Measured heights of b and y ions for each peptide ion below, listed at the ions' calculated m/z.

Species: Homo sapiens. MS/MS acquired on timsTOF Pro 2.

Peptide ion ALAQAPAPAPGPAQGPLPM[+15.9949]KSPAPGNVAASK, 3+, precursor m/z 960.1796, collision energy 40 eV
    384.224/66 "b4"
    455.261/76 "b5"
    623.351/100 "b7"
    720.404/16 "b8"
    791.441/56 "b9"
    1044.549/58 "y22++"
    1128.594/39 "y24++"
    1212.639/48 "y26++"

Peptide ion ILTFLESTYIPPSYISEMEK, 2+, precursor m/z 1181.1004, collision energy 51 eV
    623.271/44 "y5"
    717.418/35 "b6"
    804.450/38 "b7"
    1068.561/44 "b9"
    1180.555/21 "y10"
    1181.645/100 "b10"
    1293.640/35 "y11"

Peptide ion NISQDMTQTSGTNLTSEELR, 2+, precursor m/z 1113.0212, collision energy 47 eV
    228.134/5 "b2"
    288.203/66 "y2"
    417.246/65 "y3"
    443.225/35 "b4"
    546.288/100 "y4"
    558.252/55 "b5"
    633.320/57 "y5"
    689.292/12 "b6"
    734.368/40 "y6"
    790.340/27 "b7"
    847.452/51 "y7"
    918.399/25 "b8"
    961.495/36 "y8"
    1019.446/33 "b9"
    1062.543/28 "y9"
    1106.478/39 "b10"
    1119.564/28 "y10"
    1206.596/37 "y11"
    1264.547/13 "b12"
    1307.644/36 "y12"
    1435.702/25 "y13"
    1491.674/10 "b14"
    1536.750/19 "y14"
    1667.791/13 "y15"
    1679.754/5 "b16"

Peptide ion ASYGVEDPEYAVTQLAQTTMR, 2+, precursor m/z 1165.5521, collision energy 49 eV
    322.140/16 "b3"
    379.161/32 "b4"
    407.207/22 "y3"
    478.230/22 "b5"
    508.255/15 "y4"
    607.272/27 "b6"
    636.313/19 "y5"
    707.350/9 "y6"
    722.299/100 "b7"
    819.352/16 "b8"
    820.435/36 "y7"
    948.395/27 "b9"
    948.493/21 "y8"
    1049.541/22 "y9"
    1111.458/18 "b10"
    1148.609/4 "y10"
    1182.495/8 "b11"
    1219.646/19 "y11"
    1281.563/7 "b12"
    1382.611/9 "b13"
    1382.710/8 "y12"
    1510.670/4 "b14"
    1511.752/13 "y13"
    1608.805/10 "y14"
    1623.754/11 "b15"
    1694.791/4 "b16"

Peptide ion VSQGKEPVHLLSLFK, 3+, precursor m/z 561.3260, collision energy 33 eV
    294.181/41 "y2"
    407.265/21 "y3"
    429.266/66 "y7++"
    478.800/3 "y8++"
    494.297/35 "y4"
    500.283/18 "b5"
    527.326/28 "y9++"
    538.298/28 "b10++"
    591.848/36 "y10++"
    594.840/43 "b11++"
    607.381/15 "y5"
    629.325/8 "b6"
    638.356/46 "b12++"
    655.895/35 "y11++"
    684.406/27 "y12++"
    720.465/100 "y6"
    726.378/38 "b7"
    748.435/33 "y13++"
    791.951/58 "y14++"
    825.446/22 "b8"
    857.524/12 "y7"
    1053.646/21 "y9"
    1182.688/17 "y10"

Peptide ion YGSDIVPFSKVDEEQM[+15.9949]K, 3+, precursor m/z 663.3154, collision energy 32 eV
    294.148/32 "y2"
    422.207/15 "y3"
    423.151/16 "b4"
    536.235/14 "b5"
    551.249/20 "y4"
    555.261/21 "y9++"
    628.795/20 "y10++"
    635.304/22 "b6"
    677.321/100 "y11++"
    680.292/17 "y5"
    726.856/40 "y12++"
    732.356/10 "b7"
    783.398/13 "y13++"
    795.319/22 "y6"
    840.911/17 "y14++"
    879.425/2 "b8"
    884.427/28 "y15++"
    894.387/11 "y7"
    912.938/25 "y16++"
    1094.552/18 "b10"
    1109.514/14 "y9"
    1308.647/13 "b12"
    1353.635/12 "y11"

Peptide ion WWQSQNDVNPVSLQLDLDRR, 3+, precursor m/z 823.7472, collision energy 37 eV
    331.220/66 "y2"
    373.166/94 "b2"
    394.225/71 "y6++"
    458.254/76 "y7++"
    501.224/42 "b3"
    558.312/61 "y9++"
    559.331/20 "y4"
    588.257/49 "b4"
    656.373/59 "y11++"
    713.394/74 "y12++"
    716.315/52 "b5"
    762.928/60 "y13++"
    787.442/51 "y6"
    820.442/51 "y14++"
    830.358/14 "b6"
    877.463/71 "y15++"
    915.501/32 "y7"
    941.492/55 "y16++"
    945.385/35 "b7"
    985.008/100 "y17++"
    1044.453/36 "b8"
    1049.038/71 "y18++"
    1142.078/49 "y19++"

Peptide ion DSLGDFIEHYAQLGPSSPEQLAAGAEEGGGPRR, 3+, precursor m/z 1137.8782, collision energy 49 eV
    745.352/77 "b13++"
    877.394/56 "b8"
    884.932/39 "y18++"
    1082.541/73 "y22++"
    1177.516/56 "b10"
    1178.558/100 "b22++"
    1242.588/50 "b24++"
    1435.659/89 "b28++"

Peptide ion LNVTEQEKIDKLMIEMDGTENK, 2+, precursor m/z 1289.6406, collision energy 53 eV
    548.267/95 "y5"
    685.352/91 "b6"
    794.335/83 "y7"
    1055.573/100 "b9"
    1411.779/71 "b12"
    1636.792/78 "y14"